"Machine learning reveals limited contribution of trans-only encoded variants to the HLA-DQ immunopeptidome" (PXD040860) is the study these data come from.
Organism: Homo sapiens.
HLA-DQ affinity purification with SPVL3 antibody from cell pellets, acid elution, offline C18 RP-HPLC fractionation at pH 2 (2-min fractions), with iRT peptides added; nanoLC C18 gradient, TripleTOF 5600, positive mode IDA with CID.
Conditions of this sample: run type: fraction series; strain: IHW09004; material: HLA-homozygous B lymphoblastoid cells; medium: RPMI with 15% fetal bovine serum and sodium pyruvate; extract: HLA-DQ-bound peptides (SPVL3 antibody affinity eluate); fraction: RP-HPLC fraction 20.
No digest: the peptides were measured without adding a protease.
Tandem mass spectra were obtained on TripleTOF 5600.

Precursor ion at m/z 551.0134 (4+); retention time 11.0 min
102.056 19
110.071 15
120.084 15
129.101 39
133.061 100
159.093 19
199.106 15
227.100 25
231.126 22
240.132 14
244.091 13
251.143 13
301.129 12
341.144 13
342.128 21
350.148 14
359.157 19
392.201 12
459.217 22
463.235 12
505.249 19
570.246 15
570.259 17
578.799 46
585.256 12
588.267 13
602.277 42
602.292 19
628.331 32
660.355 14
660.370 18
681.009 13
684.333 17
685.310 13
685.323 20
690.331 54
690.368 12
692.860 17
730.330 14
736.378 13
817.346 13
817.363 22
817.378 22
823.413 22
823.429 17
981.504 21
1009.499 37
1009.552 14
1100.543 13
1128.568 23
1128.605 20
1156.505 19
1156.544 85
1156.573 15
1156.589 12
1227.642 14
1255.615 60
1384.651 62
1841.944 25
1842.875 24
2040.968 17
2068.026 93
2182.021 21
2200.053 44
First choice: GSKHLHYWFVESQKDPEN (0.99)
Precursor mass error: -4.2 ppm
Intensity explained: 52%
Protein match: Lysosomal protective protein (CTSA, P10619)
Location: 58-75
Organism: Homo sapiens
Order taken from the database: G1-H6, K14-D15, P16-E17
Ion assignments:
ion	m/z
E immonium	102.056
H immonium	110.071
y1	133.061
W immonium	159.093
internal PE-CO	199.106
internal PE	227.100
y2-H2O	244.091
internal HY	301.129
y3-H2O	341.144
y3-NH3	342.128
internal YW	350.148
y3	359.157
b4-H2O	392.201
internal SQKD	459.217
b8²⁺	505.249
b9²⁺	578.799
y5-NH3	585.256
y10-NH3²⁺	588.267
y5	602.277
b10²⁺	628.331
b6	660.355
b11-NH3²⁺	684.333
b17³⁺	690.331
y6	730.330
y7	817.363
b7	823.413
a8	981.504
b8	1009.499
a9	1128.568
b9	1156.573
a10	1227.642
b10	1255.615
b15	1842.875